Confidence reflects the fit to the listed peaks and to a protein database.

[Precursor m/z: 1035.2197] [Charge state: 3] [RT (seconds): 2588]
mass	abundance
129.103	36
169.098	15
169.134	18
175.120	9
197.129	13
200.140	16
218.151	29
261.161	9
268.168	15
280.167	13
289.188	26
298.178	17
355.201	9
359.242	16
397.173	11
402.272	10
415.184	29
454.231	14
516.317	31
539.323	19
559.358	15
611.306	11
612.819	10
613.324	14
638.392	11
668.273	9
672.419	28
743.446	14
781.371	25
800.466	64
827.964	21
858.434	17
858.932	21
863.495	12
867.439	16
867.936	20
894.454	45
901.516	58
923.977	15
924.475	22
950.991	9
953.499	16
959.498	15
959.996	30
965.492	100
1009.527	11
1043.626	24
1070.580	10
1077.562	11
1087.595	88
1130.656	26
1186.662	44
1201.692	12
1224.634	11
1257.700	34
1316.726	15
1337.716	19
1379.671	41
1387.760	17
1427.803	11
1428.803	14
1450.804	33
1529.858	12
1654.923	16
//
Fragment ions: 218.151 -> y2+ +KA, 289.188 -> y3+ +A, 402.272 -> y4+ +I, 516.317 -> y5+ +N, 743.446 -> y8+ +AGV, 800.466 -> y9+ +G, 901.516 -> y10+ +T, 1087.595 -> y11+ +W, 1186.662 -> y12+ +V, 1257.700 -> y13+ +A, 1427.803 -> y15+ +GL, 781.371 -> b7+, 894.454 -> b8+ +L, 965.492 -> b9+ +A, 1379.671 -> b13+, 867.439 -> b17++, 923.977 -> b18++ +L, 959.498 -> b19++ +A, 200.140 -> y2-H2O+, 858.434 -> b17-H2O++, 169.098 -> internal-AP, 169.134 -> internal-PV-CO, 197.129 -> internal-PV, 280.167 -> internal-PVT-H2O, 298.178 -> internal-PVT, 355.201 -> internal-PVTG, 415.184 -> internal-PSTE, 539.323 -> internal-PVTGLA, 611.306 -> internal-PSTEPV, 858.932 -> b17-H2O++ isotope, 867.936 -> b17++ isotope, 924.475 -> b18++ isotope, 959.996 -> b19++ isotope, 1428.803 -> y15+ isotope
Top candidate: GENVMHLLAPSTEPVTGLAVWTGAGVNIAKA, probability 0.99
Modified residues: none
Molecular formula: C138H223N37O42S
Calculated mass: 3102.6172 Da
Share of listed intensity explained: 67%
Bonds covered: 16 of 30
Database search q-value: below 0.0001
Neutral mass: 3102.637 Da
Stretches of unproven order: G1-L7, P10-E13, P14-T16, A24-V26, K30-A31
Looks chimeric with: LFIGTGKYGTDALIPAVADASGSQVITVALR/3 at m/z 1035.57, with 175.120 -> y1+, 261.161 -> b2+, 359.242 -> y3+, 559.358 -> y5+, 1043.626 -> y10+, 1130.656 -> y11+, 1201.692 -> y12+, 1224.634 -> b12+, 1316.726 -> y13+, 1337.716 -> b13+, 1387.760 -> y14+, 1450.804 -> b14+, 1654.923 -> y17+

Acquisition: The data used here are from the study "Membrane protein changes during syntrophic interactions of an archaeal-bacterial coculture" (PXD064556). Species in the dataset: Nitratidesulfovibrio vulgaris str. Hildenborough and Methanococcus maripaludis S2. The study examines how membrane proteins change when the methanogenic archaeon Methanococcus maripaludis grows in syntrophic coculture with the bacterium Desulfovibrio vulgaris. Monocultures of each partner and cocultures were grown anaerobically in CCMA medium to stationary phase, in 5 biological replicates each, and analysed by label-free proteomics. The sample: material: whole cells; medium: CCMA medium, anaerobic, 37 °C; time: stationary phase. Digestion enzyme: trypsin. MS2 spectra: HCD, acquired on Orbitrap Exploris 480.